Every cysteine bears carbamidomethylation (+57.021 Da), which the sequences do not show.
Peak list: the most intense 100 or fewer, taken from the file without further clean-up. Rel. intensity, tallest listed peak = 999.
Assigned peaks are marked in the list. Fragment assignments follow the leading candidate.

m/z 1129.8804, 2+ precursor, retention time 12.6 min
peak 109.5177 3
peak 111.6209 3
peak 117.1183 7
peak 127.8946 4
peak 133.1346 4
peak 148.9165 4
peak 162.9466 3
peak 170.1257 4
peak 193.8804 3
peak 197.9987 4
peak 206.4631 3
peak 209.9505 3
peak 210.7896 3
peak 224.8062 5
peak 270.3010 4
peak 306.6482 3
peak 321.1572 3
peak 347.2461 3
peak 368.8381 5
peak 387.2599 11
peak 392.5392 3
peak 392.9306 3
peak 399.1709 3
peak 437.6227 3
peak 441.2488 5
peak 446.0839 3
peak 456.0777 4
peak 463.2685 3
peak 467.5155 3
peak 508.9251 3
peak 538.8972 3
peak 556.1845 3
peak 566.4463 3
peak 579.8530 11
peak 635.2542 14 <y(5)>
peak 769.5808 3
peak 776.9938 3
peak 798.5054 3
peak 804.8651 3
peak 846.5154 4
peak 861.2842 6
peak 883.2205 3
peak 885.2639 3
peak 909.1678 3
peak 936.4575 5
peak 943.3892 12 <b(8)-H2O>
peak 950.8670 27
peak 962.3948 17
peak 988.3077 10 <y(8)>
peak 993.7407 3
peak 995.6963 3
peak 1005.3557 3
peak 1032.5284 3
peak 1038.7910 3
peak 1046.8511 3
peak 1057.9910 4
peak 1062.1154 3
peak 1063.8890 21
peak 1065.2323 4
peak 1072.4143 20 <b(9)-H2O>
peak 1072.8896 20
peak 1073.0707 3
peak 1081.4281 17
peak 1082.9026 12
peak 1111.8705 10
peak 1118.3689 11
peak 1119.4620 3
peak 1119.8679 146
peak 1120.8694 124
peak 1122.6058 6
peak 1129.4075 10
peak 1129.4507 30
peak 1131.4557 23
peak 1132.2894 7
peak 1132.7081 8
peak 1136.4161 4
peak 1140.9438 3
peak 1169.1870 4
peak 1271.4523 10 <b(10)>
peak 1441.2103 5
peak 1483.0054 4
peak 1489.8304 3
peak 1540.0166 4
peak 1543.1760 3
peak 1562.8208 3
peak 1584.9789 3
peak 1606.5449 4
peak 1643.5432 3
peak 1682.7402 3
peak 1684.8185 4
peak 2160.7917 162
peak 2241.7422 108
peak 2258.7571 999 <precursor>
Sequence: EEQMKEGEET[+79.9663]EGS[+79.9663]EEDDK, 60%

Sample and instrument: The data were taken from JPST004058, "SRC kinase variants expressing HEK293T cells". Taxon: Homo sapiens. Conditions of this sample: strain: HEK293T; material: cell lysate; extract: TiO2 phosphopeptide enrichment. Peptides were generated by digestion with trypsin.